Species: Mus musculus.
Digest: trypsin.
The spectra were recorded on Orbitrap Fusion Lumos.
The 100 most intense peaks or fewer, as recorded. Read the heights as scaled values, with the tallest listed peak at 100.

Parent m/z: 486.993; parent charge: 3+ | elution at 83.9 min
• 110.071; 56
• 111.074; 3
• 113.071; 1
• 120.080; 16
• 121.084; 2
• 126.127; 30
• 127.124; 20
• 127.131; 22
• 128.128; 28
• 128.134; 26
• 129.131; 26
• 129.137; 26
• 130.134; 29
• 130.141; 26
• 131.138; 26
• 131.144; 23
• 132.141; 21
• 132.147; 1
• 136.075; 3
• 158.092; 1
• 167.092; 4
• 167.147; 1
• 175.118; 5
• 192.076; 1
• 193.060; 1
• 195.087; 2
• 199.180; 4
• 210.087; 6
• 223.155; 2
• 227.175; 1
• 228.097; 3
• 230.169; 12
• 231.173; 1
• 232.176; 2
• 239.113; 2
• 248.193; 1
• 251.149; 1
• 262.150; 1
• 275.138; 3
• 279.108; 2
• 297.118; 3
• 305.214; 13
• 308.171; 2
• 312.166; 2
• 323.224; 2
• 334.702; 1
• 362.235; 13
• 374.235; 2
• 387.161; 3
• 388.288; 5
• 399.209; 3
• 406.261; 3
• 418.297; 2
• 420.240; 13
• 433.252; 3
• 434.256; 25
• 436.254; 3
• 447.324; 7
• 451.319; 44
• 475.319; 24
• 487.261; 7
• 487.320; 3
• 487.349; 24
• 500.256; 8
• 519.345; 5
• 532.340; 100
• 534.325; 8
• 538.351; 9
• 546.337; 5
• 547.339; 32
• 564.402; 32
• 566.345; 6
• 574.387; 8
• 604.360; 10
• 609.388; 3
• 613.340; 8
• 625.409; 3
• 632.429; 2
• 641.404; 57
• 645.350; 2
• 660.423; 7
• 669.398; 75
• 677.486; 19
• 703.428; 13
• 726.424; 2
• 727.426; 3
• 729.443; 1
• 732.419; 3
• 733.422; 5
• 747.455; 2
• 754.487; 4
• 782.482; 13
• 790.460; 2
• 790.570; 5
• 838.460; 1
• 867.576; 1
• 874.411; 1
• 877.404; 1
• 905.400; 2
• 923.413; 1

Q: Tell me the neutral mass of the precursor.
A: 1457.957 Da [(m/z − 1.00728) × 3].

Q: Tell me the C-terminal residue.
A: Lysine, K.

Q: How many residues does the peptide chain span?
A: A total of 8 residues.

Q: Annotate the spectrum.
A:
110.071 → imm H
111.074 → imm H isotope
126.127 → tag reporter
127.124 → tag reporter
127.131 → tag reporter
128.128 → tag reporter
128.134 → tag reporter
129.131 → tag reporter
129.137 → tag reporter
130.134 → tag reporter
130.141 → tag reporter
131.138 → tag reporter
131.144 → tag reporter
132.141 → tag reporter
132.147 → tag reporter
167.092 → int(GH-CO)
195.087 → int(GH)
199.180 → int(LL-CO)
223.155 → int(HL-CO)
227.175 → int(LL)
251.149 → int(HL)
305.214 → tag ion
308.171 → int(IGH)
362.235 → b1
447.324 → a2
451.319 → y1
475.319 → b2
532.340 → b3
564.402 → y2
641.404 → a4
669.398 → b4
677.486 → y3
754.487 → a5
782.482 → b5
790.570 → y4

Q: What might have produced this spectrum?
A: (+304.21)-GIGHLLLK(+304.21)
Match probability: 0.99

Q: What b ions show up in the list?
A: b1, b2, b3, b4 and b5.

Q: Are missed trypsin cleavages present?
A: Zero missed sites.